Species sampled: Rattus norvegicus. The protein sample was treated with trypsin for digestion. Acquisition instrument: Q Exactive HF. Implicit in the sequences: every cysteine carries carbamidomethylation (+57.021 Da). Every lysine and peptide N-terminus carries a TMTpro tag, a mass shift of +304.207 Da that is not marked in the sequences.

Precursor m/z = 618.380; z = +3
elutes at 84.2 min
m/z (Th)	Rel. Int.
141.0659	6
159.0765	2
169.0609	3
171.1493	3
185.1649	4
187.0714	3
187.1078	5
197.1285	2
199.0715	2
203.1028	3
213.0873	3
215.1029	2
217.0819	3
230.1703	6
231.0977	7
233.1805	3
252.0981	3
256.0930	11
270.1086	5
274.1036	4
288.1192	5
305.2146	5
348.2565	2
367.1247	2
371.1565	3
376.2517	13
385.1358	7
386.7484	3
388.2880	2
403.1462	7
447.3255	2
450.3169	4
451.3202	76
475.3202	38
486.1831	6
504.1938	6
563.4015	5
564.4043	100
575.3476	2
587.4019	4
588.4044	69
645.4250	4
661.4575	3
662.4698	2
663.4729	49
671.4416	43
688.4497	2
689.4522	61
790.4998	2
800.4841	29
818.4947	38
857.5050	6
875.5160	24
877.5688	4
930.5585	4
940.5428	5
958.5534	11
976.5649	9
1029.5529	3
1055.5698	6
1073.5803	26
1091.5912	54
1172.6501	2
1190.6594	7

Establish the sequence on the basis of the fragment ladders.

Charge 3+ and m/z 618.380 put the neutral mass of the precursor at 1852.118 Da.

y ions: C-terminus first, starting mass water plus a proton (19.018):
y1 451.3202: +432.3024 = K(+304.21)
y2 564.4043: +113.0841 = L/I
y3 663.4729: +99.0686 = V
y5 877.5688: +214.0959 = possibly D + V
Remainder from the last y ion to MH+: 975.56 = an unread stretch

b ions: N-terminus first, starting mass one proton (1.007):
b1 376.2517: +375.2444 = A with the terminal +304.21
b2 475.3202: +99.0685 = V
b3 588.4044: +113.0842 = L/I
b4 689.4522: +101.0478 = T
b5 818.4947: +129.0425 = E
b6 875.5160: +57.0213 = G
b7 976.5649: +101.0489 = T
b8 1091.5912: +115.0263 = D
b9 1190.6594: +99.0682 = V
From: last b ion; to: whole peptide (MH+ - H2O); difference: 644.46 = an unread stretch

The assignment is AVLTEGTDVVIK, and calculation gives its mass as 1852.117 Da. These steps cannot tell L from I.

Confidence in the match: almost certain, 99%
Peak identities:
m/z 141.07: GT-H2O internal
m/z 159.08: GT internal
m/z 169.06: EG-H2O internal
m/z 187.07: EG internal
m/z 187.11: DV-CO internal
m/z 199.07: TD-H2O internal
m/z 203.10: TE-CO internal
m/z 213.09: TE-H2O internal
m/z 215.10: DV internal
m/z 217.08: TD internal
m/z 231.10: TE internal
m/z 256.09: GTD-H2O internal
m/z 270.11: TEG-H2O internal
m/z 274.10: GTD internal
m/z 288.12: TEG internal
m/z 305.21: whole tag
m/z 348.26: a1+
m/z 376.25: b1+
m/z 403.15: EGTD internal
m/z 447.33: a2+
m/z 451.32: y1+
m/z 475.32: b2+
m/z 564.40: y2+
m/z 588.40: b3+
m/z 661.46: a4+
m/z 663.47: y3+
m/z 671.44: b4-H2O+
m/z 689.45: b4+
m/z 790.50: a5+
m/z 800.48: b5-H2O+
m/z 818.49: b5+
m/z 857.51: b6-H2O+
m/z 875.52: b6+
m/z 877.57: y5+
m/z 958.55: b7-H2O+
m/z 976.56: b7+
m/z 1073.58: b8-H2O+
m/z 1091.59: b8+
m/z 1172.65: b9-H2O+
m/z 1190.66: b9+